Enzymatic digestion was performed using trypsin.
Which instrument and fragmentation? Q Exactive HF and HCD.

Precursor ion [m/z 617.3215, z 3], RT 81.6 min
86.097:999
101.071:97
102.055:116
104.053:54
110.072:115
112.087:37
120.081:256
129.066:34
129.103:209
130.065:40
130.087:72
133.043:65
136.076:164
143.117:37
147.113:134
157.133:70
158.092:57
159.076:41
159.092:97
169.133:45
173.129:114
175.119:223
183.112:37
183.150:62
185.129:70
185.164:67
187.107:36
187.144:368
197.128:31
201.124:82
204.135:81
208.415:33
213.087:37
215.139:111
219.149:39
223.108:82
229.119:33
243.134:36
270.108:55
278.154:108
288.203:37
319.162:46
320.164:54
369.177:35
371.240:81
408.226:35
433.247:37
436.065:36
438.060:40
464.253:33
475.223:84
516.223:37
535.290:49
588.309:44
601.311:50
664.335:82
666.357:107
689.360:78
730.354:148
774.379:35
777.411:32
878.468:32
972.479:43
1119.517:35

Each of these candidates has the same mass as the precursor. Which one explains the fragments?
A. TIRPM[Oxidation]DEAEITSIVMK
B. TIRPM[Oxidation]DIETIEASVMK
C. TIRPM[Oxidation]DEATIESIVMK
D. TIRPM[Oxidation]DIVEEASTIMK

Answer: B

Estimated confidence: confident, 99%
Annotated peaks: 86.097 [immonium L/I]; 102.055 [immonium E]; 104.053 [immonium M]; 112.087 [immonium R-NH3]; 129.103 [y1-H2O+]; 130.087 [y1-NH3+]; 147.113 [y1+]; 159.076 [internal AS]; 187.107 [internal SV]; 187.144 [a2+]; 197.128 [b2-H2O+]; 201.124 [internal DI-CO]; 215.139 [b2+]; 229.119 [internal DI]; 243.134 [internal IE]; 278.154 [y2+]; 371.240 [b3+]; 464.253 [y4+]; 516.223 [internal RPM[Oxidation]D]; 535.290 [y5+]; 664.335 [y6+]; 666.357 [b6-CH4SO+]; 730.354 [b6+]; 777.411 [y7+]; 878.468 [y8+]; 972.479 [b8+]